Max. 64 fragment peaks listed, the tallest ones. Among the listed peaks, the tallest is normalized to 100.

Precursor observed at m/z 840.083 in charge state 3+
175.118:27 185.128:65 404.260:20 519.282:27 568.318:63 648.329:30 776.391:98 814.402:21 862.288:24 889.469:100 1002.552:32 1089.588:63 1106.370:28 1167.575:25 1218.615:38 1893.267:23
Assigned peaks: 175.118 is y1+, 404.260 is y3+, 519.282 is y4+, 648.329 is y5+, 776.391 is y6+, 889.469 is y7+, 1002.552 is y8+, 1089.588 is y9+, 1218.615 is y10+, 185.128 is b2+
Ranked matches:
1. ALEEKDQTQEQESLLQEDKTR - almost certain, 99%
Chemical formula: C103H172N30O43
Calculated mass: 2517.2195 Da
Share of listed intensity explained: 73%
Bond coverage: 10 of 20
Neutral mass: 2517.227 Da

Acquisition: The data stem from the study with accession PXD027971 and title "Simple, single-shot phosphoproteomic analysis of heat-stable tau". The study covers Macaca mulatta and Rattus norvegicus. Conditions of this sample: material: dorsolateral prefrontal cortex; time: 28.6 years of age; age group: aged; extract: heat-stable fraction, total lysate (unenriched). The digest was prepared with trypsin. Mass spectrometer: Q Exactive.